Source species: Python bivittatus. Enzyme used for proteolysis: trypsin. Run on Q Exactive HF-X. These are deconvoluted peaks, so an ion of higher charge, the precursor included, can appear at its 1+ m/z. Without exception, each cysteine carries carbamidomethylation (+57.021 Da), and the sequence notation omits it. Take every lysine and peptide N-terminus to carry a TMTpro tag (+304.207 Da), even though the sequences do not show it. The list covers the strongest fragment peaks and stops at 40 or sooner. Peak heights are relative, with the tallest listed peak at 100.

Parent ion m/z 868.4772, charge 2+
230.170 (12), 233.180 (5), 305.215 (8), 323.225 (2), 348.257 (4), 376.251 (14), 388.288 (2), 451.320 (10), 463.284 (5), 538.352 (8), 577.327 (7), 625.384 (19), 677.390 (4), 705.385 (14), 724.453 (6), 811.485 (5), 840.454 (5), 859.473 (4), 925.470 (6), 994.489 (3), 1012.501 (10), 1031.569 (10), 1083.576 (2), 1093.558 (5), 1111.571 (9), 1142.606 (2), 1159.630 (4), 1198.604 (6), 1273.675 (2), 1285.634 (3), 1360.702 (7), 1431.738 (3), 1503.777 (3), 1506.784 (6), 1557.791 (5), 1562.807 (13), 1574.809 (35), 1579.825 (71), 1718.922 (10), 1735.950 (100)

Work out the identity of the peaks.
451.320: y1 +K; 538.352: y2 +S; 625.384: y3 +S; 724.453: y4 +V; 811.485: y5 +S; 1031.569: y7 +YG; 1159.630: y8 +Q; 1273.675: y9 +N; 1360.702: y10 +S; 376.251: b1 +A; 463.284: b2 +S; 577.327: b3 +N; 705.385: b4 +Q; 925.470: b6 +YG; 1012.501: b7 +S; 1111.571: b8 +V; 1198.604: b9 +S; 1285.634: b10 +S; 1142.606: y8-17; 994.489: b7-18; 1093.558: b8-18; 348.257: a1; 677.390: a4; 1083.576: a8; 859.473: p-18^2; 1735.950: p; 305.215: tag ion

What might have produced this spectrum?
ASNQYGSVSSK - 99%

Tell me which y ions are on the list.
y1, y2, y3, y4, y5, y7, y8, y9 and y10.